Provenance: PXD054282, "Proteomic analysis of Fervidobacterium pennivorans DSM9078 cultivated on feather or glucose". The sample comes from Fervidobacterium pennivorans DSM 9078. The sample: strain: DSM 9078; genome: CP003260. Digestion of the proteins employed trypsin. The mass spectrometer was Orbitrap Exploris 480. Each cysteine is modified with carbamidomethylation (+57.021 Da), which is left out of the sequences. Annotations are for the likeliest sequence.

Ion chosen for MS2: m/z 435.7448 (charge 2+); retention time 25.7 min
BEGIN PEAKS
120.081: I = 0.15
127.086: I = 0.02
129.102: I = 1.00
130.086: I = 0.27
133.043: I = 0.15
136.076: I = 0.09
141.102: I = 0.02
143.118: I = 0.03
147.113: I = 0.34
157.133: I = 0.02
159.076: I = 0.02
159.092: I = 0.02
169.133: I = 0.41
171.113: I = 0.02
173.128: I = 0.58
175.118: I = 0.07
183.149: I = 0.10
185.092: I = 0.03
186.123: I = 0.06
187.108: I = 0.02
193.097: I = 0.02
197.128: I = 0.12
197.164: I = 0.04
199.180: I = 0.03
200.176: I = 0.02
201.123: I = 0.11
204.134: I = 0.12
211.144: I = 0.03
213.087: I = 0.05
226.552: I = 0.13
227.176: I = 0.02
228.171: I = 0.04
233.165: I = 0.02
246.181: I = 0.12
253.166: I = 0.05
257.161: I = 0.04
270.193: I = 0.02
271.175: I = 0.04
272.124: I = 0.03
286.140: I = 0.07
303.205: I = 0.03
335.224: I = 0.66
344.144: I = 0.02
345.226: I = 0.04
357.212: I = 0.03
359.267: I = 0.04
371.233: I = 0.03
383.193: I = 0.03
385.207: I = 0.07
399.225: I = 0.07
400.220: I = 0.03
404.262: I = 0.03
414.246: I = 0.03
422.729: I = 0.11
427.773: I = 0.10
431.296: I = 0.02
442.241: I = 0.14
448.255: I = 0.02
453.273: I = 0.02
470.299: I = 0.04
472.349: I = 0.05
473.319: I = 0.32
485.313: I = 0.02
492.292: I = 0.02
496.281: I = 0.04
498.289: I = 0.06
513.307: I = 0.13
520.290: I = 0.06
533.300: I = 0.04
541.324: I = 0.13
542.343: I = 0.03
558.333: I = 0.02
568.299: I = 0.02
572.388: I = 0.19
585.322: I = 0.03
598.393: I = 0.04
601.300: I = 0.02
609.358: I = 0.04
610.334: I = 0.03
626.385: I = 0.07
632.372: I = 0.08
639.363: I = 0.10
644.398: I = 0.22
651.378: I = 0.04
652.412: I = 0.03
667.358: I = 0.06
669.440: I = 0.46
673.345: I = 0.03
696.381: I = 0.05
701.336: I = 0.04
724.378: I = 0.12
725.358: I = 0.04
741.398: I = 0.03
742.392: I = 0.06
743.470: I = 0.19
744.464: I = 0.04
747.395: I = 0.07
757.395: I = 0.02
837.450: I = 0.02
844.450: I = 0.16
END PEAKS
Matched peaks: y1 147.113, y2 204.134, y5 601.300, y6 757.395, b2 270.193, b4 520.290, b5 667.358, b6 724.378, y1-H2O 129.102, y1-NH3 130.086, y2-H2O 186.123, y2-NH3 187.108, b2-NH3 253.166, a4 492.292, a5 639.363, a6 696.381, imm(F) 120.081, imm(Y) 136.076
Putative peptide: IRYSFGK 90%
Modified residues: none; Chemical formula: C41H63N11O10; Mass error: -1.0 ppm; Intensity explained: 28%; Bond coverage: 5 of 6; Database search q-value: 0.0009; Protein match: DNA-directed RNA polymerase subunit beta (rpoB, H9UF09); Position in protein: 10-16; Neutral mass: 869.475 Da; Order not fixed by the main ion series: Y3-S4
Probable co-eluting peptide: KILDDAGYKVGK (3+, m/z 436.25): y3 303.205, y4 431.296, b4 470.299, b5 585.322, y8 837.450